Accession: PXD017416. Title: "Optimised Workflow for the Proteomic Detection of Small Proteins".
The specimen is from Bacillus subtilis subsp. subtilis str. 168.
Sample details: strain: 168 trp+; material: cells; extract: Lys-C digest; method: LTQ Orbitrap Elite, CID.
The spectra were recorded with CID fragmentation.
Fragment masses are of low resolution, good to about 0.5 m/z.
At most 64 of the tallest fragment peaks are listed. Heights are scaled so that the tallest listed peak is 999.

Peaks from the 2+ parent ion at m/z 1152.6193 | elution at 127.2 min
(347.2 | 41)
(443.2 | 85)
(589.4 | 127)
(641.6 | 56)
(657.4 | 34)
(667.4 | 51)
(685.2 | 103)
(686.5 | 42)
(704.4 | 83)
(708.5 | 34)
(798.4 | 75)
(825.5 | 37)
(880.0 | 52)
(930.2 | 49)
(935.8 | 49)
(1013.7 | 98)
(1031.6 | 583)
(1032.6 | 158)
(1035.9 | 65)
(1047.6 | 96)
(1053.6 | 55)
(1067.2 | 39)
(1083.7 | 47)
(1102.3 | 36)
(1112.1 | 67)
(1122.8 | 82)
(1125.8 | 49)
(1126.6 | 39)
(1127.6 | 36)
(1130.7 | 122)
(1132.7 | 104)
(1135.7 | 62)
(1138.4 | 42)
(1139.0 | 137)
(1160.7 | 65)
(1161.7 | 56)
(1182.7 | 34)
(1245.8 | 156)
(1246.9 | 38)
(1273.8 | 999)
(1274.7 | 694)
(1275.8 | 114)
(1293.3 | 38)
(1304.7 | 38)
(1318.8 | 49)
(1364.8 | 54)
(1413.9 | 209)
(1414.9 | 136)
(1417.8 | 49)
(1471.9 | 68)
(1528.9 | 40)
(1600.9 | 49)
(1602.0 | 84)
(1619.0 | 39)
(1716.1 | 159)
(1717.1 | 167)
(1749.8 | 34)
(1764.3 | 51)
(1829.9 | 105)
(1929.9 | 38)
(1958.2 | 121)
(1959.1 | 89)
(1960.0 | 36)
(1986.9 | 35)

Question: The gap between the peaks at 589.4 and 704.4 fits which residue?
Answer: The difference is 115.0, which corresponds to aspartate (D), residue mass 115.0.

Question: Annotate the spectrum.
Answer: 347.2 (y3 +ISK); 589.4 (y5 +LE); 704.4 (y6 +D); 1031.6 (y9 +PTE); 1413.9 (y12 +RIL); 1528.9 (y13 +D); 1047.6 (b9); 1160.7 (b10 +I); 1273.8 (b11 +L); 1471.9 (b13 +PT); 1600.9 (b14 +E); 1716.1 (b15 +D); 1958.2 (b17 +LE); 1013.7 (y9-H2O); 1132.7 (a10); 1245.8 (a11); 1032.6 (y9 iso1); 1161.7 (b10 iso1); 1274.7 (b11 iso1); 1414.9 (y12 iso1); 1717.1 (b15 iso1); 1959.1 (b17 iso1)

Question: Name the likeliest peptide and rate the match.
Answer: VTVIEYADRILPTEDLEISK
Reliability: 99%
Other candidates: none

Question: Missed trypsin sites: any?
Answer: The missed-cleavage count is 1, with no cut after R9.

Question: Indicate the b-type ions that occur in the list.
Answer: b9, b10, b11, b13, b14, b15 and b17.

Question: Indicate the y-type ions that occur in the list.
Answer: y3, y5, y6, y9, y12 and y13.

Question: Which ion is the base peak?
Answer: The peak at m/z 1273.8 belongs to b11, i.e. the first 11 residues (VTVIEYADRIL), charge 1+.